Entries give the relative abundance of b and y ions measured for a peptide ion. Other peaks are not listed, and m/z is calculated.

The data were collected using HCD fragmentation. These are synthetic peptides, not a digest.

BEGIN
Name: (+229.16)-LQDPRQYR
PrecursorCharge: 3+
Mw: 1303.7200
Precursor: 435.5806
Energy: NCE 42
MZ, rel_int, assignment
175.119, 1899, y1
311.675, 600, y4(2+)
338.182, 700, y2
343.254, 1999, b1
360.201, 9999, y5(2+)
466.241, 1800, y3
471.313, 1600, b2
586.340, 3200, b3
END

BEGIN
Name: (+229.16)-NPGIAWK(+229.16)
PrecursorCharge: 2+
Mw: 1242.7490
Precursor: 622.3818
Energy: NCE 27
MZ, rel_int, assignment
344.213, 9999, b1
376.276, 1500, y1
441.266, 200, b2
450.779, 1000, y6(2+)
498.287, 500, b3
562.355, 1500, y2
611.371, 1600, b4
633.392, 2300, y3
682.409, 1000, b5
746.476, 500, y4
803.498, 300, y5
868.488, 500, b6
900.550, 5698, y6
END

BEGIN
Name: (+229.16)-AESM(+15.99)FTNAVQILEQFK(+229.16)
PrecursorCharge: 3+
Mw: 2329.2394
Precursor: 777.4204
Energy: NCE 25
MZ, rel_int, assignment
326.205, 488, y3(2+)
376.276, 7807, y1
430.250, 488, b2
447.268, 732, y5(2+)
503.810, 976, y6(2+)
523.344, 8784, y2
567.840, 488, y7(2+)
651.403, 7075, y3
664.317, 976, b4
780.445, 9999, y4
811.386, 976, b5
893.529, 8540, y5
912.433, 1219, b6
1006.613, 2683, y6
1026.476, 1464, b7
1097.513, 3660, b8
1134.672, 3171, y7
1196.582, 5366, b9
1233.740, 732, y8
1324.641, 2196, b10
1437.724, 976, b11
END

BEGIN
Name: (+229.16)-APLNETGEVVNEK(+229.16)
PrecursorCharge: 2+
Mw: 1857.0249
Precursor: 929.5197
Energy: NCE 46
MZ, rel_int, assignment
301.207, 9999, b1
376.276, 3798, y1
398.260, 1899, b2
505.318, 1500, y2
511.344, 1400, b3
619.361, 1800, y3
625.387, 1400, b4
718.430, 1000, y4
754.430, 700, b5
817.498, 300, y5
855.477, 200, b6
912.499, 400, b7
1003.562, 200, y7
1041.541, 700, b8
1140.610, 100, b9
END

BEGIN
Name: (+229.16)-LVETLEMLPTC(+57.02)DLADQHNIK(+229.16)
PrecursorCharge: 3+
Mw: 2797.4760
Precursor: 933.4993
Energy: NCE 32
MZ, rel_int, assignment
343.254, 3401, b1
370.734, 5600, y4(2+)
376.276, 9101, y1
434.764, 1800, y5(2+)
442.323, 2600, b2
489.360, 4699, y2
492.277, 2500, y6(2+)
527.796, 2700, y7(2+)
571.365, 2800, b3
584.338, 4099, y8(2+)
603.403, 9599, y3
641.851, 800, y9(2+)
672.413, 3300, b4
721.867, 1400, y10(2+)
740.462, 5497, y4
772.390, 300, y11(2+)
785.497, 3200, b5
820.917, 7997, y12(2+)
868.520, 2300, y5
877.459, 1400, y13(2+)
914.540, 9999, b6
942.979, 500, y14(2+)
983.547, 2700, y6
1007.500, 100, y15(2+)
1045.580, 8598, b7
1054.584, 2500, y7
1064.042, 200, y16(2+)
1098.547, 300, b17(2+)
1155.569, 700, b18(2+)
1158.664, 7997, b8
1167.668, 600, y8
1212.111, 400, b19(2+)
1282.695, 600, y9
1356.765, 200, b10
1442.726, 400, y10
1543.774, 200, y11
1631.822, 200, b12
1640.826, 1000, y12
END

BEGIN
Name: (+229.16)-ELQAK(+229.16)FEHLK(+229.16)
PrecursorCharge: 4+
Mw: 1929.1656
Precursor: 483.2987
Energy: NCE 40
MZ, rel_int, assignment
313.713, 1600, y3(2+)
359.213, 3401, b1
376.276, 9999, y1
378.234, 100, y4(2+)
472.297, 3701, b2
481.278, 500, b8(3+)
489.360, 9301, y2
514.829, 8500, b5(2+)
524.661, 100, y9(3+)
588.363, 3401, b6(2+)
600.355, 3100, b3
626.419, 2199, y3
630.397, 700, y6(2+)
652.884, 5000, b7(2+)
665.916, 300, y7(2+)
671.393, 1100, b4
721.414, 400, b8(2+)
729.945, 100, y8(2+)
755.461, 600, y4
902.530, 600, y5
END

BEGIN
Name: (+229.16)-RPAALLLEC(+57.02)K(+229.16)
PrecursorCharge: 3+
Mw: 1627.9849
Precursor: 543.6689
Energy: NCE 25
MZ, rel_int, assignment
193.639, 300, b1(2+)
268.657, 1300, y2(2+)
277.684, 200, b3(2+)
313.203, 1000, b4(2+)
333.178, 600, y3(2+)
369.745, 3999, b5(2+)
376.276, 3601, y1
386.271, 600, b1
389.720, 800, y4(2+)
426.287, 9999, b6(2+)
446.262, 200, y5(2+)
482.829, 7499, b7(2+)
483.324, 3701, b2
536.306, 7299, y2
538.323, 1400, y7(2+)
547.350, 6601, b8(2+)
END

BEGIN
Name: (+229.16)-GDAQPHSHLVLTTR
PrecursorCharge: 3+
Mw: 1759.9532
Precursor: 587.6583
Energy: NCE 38
MZ, rel_int, assignment
175.119, 3401, y1
377.214, 700, y3
402.219, 3000, b2
418.217, 2400, b6(2+)
420.259, 1000, y7(2+)
461.733, 2300, b7(2+)
463.775, 500, y8(2+)
473.256, 2600, b3
490.298, 3200, y4
530.262, 1899, b8(2+)
532.304, 500, y9(2+)
580.830, 1100, y10(2+)
586.804, 1400, b9(2+)
589.367, 4099, y5
601.314, 9999, b4
636.338, 1200, b10(2+)
680.378, 400, y12(2+)
692.880, 400, b11(2+)
698.367, 800, b5
702.451, 3999, y6
835.426, 900, b6
839.510, 3000, y7
922.458, 400, b7
926.542, 3601, y8
1063.601, 800, y9
1160.653, 800, y10
END

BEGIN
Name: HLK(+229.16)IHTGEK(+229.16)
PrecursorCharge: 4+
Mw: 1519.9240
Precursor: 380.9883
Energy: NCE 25
MZ, rel_int, assignment
251.150, 2300, b2
286.855, 3100, b5(3+)
304.708, 2099, b3(2+)
320.538, 2500, b6(3+)
332.197, 1700, y4(2+)
339.545, 1500, b7(3+)
361.250, 5800, b4(2+)
376.276, 8700, y1
382.559, 2900, b8(3+)
424.268, 3100, y7(3+)
429.779, 6699, b5(2+)
461.962, 5698, y8(3+)
505.318, 6298, y2
562.340, 9999, y3
663.387, 2600, y4
721.492, 1000, b4
END

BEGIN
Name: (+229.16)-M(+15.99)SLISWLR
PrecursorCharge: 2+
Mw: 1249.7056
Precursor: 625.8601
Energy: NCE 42
MZ, rel_int, assignment
175.119, 9999, y1
288.203, 700, y2
377.206, 400, b1
464.238, 300, b2
474.282, 800, y3
561.314, 900, y4
577.322, 700, b3
674.398, 700, y5
690.406, 700, b4
777.438, 900, b5
787.482, 2800, y6
874.515, 2600, y7
END

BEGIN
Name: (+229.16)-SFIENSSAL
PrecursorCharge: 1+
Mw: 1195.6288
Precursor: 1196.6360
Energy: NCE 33
MZ, rel_int, assignment
317.202, 4399, b1
464.271, 9999, b2
577.355, 8197, b3
706.397, 9398, b4
820.440, 5600, b5
907.472, 3999, b6
994.504, 3999, b7
1065.541, 2800, b8
END

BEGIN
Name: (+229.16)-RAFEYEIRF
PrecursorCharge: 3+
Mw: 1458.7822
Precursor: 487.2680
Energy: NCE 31
MZ, rel_int, assignment
166.086, 1999, y1
193.639, 600, b1(2+)
229.158, 300, b2(2+)
302.692, 200, b3(2+)
322.187, 500, y2
364.192, 200, y5(2+)
367.213, 2199, b4(2+)
386.271, 200, b1
435.271, 3899, y3
448.745, 1100, b5(2+)
513.266, 9999, b6(2+)
564.314, 2300, y4
569.808, 1800, b7(2+)
727.377, 3701, y5
733.419, 400, b4
856.420, 1100, y6
896.483, 100, b5
1003.488, 500, y7
1025.525, 700, b6
1074.526, 300, y8
END

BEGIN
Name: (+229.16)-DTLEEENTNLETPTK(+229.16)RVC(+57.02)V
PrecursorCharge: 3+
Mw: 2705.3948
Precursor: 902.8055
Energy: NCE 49
MZ, rel_int, assignment
278.117, 700, y2
345.197, 9999, b1
446.245, 8700, b2
533.286, 400, y4
559.329, 5600, b3
595.350, 100, y8(2+)
688.371, 6401, b4
817.414, 3501, b5
945.501, 100, y14(2+)
946.457, 1300, b6
991.592, 100, y6
1060.500, 600, b7
1088.645, 400, y7
1189.693, 100, y8
END

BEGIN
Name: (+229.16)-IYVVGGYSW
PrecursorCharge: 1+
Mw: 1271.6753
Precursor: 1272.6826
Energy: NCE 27
MZ, rel_int, assignment
292.129, 200, y2
343.254, 2300, b1
506.318, 3999, b2
569.235, 100, y5
605.386, 8900, b3
668.304, 600, y6
704.454, 9999, b4
761.476, 3701, b5
767.372, 200, y7
818.497, 4199, b6
930.436, 900, y8
981.561, 8300, b7
1068.593, 6000, b8
END